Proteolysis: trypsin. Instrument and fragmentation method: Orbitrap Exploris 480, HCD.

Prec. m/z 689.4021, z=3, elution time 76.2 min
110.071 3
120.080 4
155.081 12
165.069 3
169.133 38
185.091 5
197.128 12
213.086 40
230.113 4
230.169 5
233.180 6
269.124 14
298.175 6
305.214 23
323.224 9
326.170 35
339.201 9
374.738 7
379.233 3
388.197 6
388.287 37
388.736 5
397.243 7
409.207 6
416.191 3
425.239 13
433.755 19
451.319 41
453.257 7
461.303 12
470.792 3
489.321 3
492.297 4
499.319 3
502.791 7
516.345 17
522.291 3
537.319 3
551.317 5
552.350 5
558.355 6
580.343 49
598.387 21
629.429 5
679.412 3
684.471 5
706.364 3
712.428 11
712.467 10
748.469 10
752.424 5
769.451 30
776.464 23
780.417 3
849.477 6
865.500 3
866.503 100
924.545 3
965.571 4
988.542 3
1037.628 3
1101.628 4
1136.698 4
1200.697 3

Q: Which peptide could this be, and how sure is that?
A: M[Oxidation]K[TMTpro]PVPDLVPGNFK[TMTpro] (0.99)

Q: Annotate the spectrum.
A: 120.08: imm. F, 155.08: internal-PG, 169.13: internal-PV-CO, 185.09: internal-PD-CO, 197.13: internal-PV, 213.09: internal-PD, 269.12: internal-PGN, 305.21: whole tag, 326.17: internal-PDL, 339.20: b3++, 388.74: b4++, 409.21: internal-PVPD, 416.19: internal-PGNF, 425.24: y5-NH3++, 433.76: y5++, 451.32: y1, 516.35: b2-CH4SO, 522.29: internal-PVPDL, 551.32: b7++, 552.35: a2, 580.34: b2, 598.39: y2, 629.43: internal-K[TMTpro]PV, 712.43: y3, 712.47: b4-CH4SO, 748.47: a4, 752.42: y4-NH3, 769.45: y4, 776.46: b4, 849.48: y5-NH3, 866.50: y5, 924.55: b6-CH4SO, 965.57: y6, 988.54: b6, 1037.63: b7-CH4SO, 1101.63: b7, 1136.70: b8-CH4SO, 1200.70: b8

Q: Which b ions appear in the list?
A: b2, b3, b4, b6, b7 and b8.

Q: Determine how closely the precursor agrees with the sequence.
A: The calculated m/z is 689.4036, so the error is -2.2 ppm.

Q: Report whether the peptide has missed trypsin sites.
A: Missed cleavages: none.